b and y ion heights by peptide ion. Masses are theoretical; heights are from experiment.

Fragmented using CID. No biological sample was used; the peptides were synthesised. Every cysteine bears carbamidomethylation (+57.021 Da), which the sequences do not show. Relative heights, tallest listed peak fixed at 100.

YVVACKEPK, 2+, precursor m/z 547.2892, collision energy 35
244.166	41	y2
251.155	1	y4^2+
263.139	37	b2
331.171	3	y5^2+
361.189	1	b6^2+
362.207	11	b3
366.689	3	y6^2+
373.208	5	y3
416.223	80	y7^2+
433.245	3	b4
465.758	16	y8^2+
474.236	1	b8^2+
501.303	7	y4
593.275	5	b5
661.334	23	y5
721.370	10	b6
732.371	60	y6
831.439	100	y7
850.413	74	b7
930.508	1	y8
947.466	2	b8

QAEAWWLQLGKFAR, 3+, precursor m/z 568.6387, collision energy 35
175.119	1	y1
197.116	1	y3^2+
200.103	2	b2
246.156	1	y2
261.163	1	y4^2+
289.674	4	y5^2+
329.146	2	b3
346.216	6	y6^2+
393.224	7	y3
400.183	1	b4
410.245	12	y7^2+
466.787	34	y8^2+
521.319	2	y4
559.827	95	y9^2+
578.341	8	y5
586.262	1	b5
652.867	100	y10^2+
656.346	1	b11^2+
688.385	40	y11^2+
691.425	6	y6
752.907	41	y12^2+
765.399	1	b13^2+
772.341	1	b6
788.425	5	y13^2+
819.484	4	y7
932.568	1	y8
1013.484	1	b8
1183.589	1	b10

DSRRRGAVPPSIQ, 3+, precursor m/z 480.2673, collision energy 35
147.076	11	y1
180.087	1	b3^2+
203.066	5	b2
258.138	3	b4^2+
260.160	4	y2
336.188	1	b5^2+
347.193	1	y3
359.167	6	b3
364.699	1	b6^2+
400.218	1	b7^2+
444.245	2	y4
449.752	12	b8^2+
498.278	1	b9^2+
515.268	1	b4
541.298	4	y5
590.321	33	b11^2+
618.868	60	y11^2+
640.366	1	y6
646.863	100	b12^2+
671.370	1	b5
711.404	1	y7
728.391	1	b6
799.428	1	b7
898.497	1	b8

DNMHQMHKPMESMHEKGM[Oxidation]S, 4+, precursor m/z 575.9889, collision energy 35
230.077	7	b2
235.439	1	y6^3+
253.085	1	y2
279.119	1	y7^3+
284.126	1	y5^2+
308.130	1	y8^3+
310.107	1	y3
341.481	1	b8^3+
351.144	1	y9^3+
352.655	6	y6^2+
361.118	2	b3
379.141	1	b6^2+
417.512	1	b10^3+
418.175	1	y7^2+
427.175	6	y11^3+
438.202	5	y4
447.671	5	b7^2+
460.527	2	b11^3+
461.691	6	y8^2+
469.874	10	y12^3+
489.537	3	b12^3+
498.177	7	b4
515.560	16	y13^3+
526.213	7	y9^2+
559.240	12	y14^3+
560.245	100	b9^2+
567.244	91	y5
578.904	1	b14^3+
591.733	6	y10^2+
601.926	8	y15^3+
621.918	6	b15^3+
626.235	17	b5
640.259	77	y11^2+
647.613	21	y16^3+
664.616	7	b16^3+
690.286	18	b11^2+
691.293	46	y17^3+
704.303	25	y6
704.307	25	y12^2+
729.307	4	y18^3+
732.635	2	b18^3+
757.276	4	b6
772.836	5	y13^2+
799.323	11	b13^2+
835.344	3	y7
838.357	3	y14^2+
894.335	9	b7
922.376	2	y8
932.373	1	b15^2+
996.421	1	b16^2+
1022.430	2	b8
1024.932	1	b17^2+
1036.436	1	y17^2+
1051.418	1	y9
1093.457	1	y18^2+
1098.449	1	b18^2+
1119.482	1	b9
1182.459	1	y10
1279.512	1	y11

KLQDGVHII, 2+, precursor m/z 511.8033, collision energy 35
241.160	1	y4^2+
242.186	2	b2
243.140	1	b4^2+
245.186	8	y2
321.184	1	b6^2+
327.184	1	y6^2+
370.245	1	b3
382.245	8	y3
389.714	100	b7^2+
446.256	58	b8^2+
447.756	1	y8^2+
481.313	1	y4
485.272	13	b4
538.335	10	y5
542.293	1	b5
641.362	14	b6
653.362	4	y6
778.421	30	b7
781.420	4	y7
891.505	2	b8
894.504	8	y8